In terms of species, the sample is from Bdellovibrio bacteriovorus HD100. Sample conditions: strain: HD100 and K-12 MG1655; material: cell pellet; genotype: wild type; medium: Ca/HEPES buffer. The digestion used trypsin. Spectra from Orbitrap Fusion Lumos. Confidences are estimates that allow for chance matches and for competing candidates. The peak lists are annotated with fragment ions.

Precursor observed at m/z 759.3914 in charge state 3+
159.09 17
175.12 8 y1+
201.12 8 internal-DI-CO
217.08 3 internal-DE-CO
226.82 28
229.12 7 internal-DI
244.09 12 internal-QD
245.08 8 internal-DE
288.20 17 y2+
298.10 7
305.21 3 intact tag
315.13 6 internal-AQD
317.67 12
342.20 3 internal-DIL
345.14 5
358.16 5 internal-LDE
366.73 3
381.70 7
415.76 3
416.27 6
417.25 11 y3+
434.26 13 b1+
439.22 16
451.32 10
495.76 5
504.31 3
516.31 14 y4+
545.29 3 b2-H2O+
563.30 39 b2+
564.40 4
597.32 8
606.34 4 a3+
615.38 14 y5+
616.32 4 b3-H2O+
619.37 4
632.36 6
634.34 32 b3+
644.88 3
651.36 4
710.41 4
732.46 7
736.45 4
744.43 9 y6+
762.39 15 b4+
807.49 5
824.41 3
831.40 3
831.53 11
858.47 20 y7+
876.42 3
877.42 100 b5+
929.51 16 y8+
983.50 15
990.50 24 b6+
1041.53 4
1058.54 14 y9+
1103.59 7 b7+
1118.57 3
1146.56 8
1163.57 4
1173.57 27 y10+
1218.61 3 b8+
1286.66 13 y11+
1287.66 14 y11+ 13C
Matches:
1. [+304.2071]-EEAQDILDEANEVVELR - 0.99
Formula: C90[13C]7H159N23[15N]2O37 | Monoisotopic mass: 2275.1504 Da | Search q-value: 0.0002 | From protein: Ribonuclease Y 2 (rny2, Q6ML54) | Taxon: Bdellovibrio bacteriovorus | Residues the ladder does not order: none